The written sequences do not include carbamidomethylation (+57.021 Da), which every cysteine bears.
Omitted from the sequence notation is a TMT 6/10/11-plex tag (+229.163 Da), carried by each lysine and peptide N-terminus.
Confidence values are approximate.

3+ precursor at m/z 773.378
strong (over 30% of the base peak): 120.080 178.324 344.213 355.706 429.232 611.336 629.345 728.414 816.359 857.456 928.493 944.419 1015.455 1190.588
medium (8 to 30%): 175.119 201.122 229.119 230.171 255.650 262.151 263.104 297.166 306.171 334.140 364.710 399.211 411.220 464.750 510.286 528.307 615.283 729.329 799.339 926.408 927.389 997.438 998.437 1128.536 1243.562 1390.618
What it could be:
* NPSTVEAFDLAQSNSEHSR	very strong, 99%
Modified residues: only the fixed ones
Elemental formula: C94[13C]4H153N28[15N]O36
Monoisotopic mass: 2317.1138 Da
Explained intensity: 81%
Organism: Homo sapiens
Order taken from the database: P2-T4, S15-E16
Peak assignments:
175.119 y1
262.151 y2
399.211 y3
615.283 y5
729.329 y6
816.359 y7
944.419 y8
1015.455 y9
1128.536 y10
1243.562 y11
344.213 b1
629.345 b4
728.414 b5
857.456 b6
928.493 b7
1190.588 b9
799.339 y7-NH3
926.408 y8-H2O
927.389 y8-NH3
997.438 y9-H2O
998.437 y9-NH3
510.286 b3-H2O
611.336 b4-H2O
201.122 internal TV
229.119 internal VE
263.104 internal FD
334.140 internal AFD
120.080 immonium F
230.171 cleaved tag

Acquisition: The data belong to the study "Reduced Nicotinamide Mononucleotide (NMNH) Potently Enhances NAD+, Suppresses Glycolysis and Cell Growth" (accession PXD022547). The sample analysed here came from Homo sapiens. The sample: material: cultured cells. Digestion protease: trypsin. How were the spectra acquired? On Orbitrap Fusion Lumos, using HCD.